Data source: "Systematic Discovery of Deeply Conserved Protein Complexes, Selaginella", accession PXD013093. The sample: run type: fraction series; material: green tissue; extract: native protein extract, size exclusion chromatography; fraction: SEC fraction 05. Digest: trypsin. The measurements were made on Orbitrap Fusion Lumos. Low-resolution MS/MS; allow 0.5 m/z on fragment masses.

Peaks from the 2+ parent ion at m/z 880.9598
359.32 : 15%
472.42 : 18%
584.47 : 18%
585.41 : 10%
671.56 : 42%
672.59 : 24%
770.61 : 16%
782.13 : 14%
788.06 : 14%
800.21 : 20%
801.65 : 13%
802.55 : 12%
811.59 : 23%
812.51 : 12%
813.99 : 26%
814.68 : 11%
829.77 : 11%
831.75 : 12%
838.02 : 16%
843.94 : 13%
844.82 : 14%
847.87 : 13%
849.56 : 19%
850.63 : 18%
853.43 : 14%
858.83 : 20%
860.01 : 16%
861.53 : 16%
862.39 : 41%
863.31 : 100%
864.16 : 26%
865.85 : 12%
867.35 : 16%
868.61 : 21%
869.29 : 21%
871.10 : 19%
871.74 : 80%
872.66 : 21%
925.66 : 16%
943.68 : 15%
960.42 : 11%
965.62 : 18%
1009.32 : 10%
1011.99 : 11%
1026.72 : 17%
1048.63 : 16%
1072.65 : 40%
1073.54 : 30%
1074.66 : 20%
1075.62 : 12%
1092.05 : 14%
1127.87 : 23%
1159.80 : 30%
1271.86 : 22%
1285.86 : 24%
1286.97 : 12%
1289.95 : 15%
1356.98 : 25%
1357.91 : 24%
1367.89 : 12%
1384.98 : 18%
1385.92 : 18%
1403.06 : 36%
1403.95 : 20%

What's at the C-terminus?
Residue: lysine (K).

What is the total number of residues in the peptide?
Residue count: 17.

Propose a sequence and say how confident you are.
- FGTVAGTTTNPEIIPDK - 0.99

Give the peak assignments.
359.32 [y(3)] | 472.42 [y(4)] | 811.59 [y(7)] | 812.51 [y(7) 13C] | 871.74 [prec-H2O++] | 925.66 [y(8)] | 1026.72 [y(9)] | 1127.87 [y(10)] | 1159.80 [b(12)-NH3] | 1271.86 [b(13)-H2O] | 1285.86 [y(12)] | 1286.97 [y(12) 13C] | 1289.95 [b(13)] | 1356.98 [y(13)] | 1357.91 [y(13) 13C] | 1384.98 [b(14)-H2O] | 1385.92 [b(14)-NH3] | 1403.06 [b(14)] | 1403.95 [b(14) 13C]

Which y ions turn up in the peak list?
y3, y4, y7, y8, y9, y10, y12 and y13.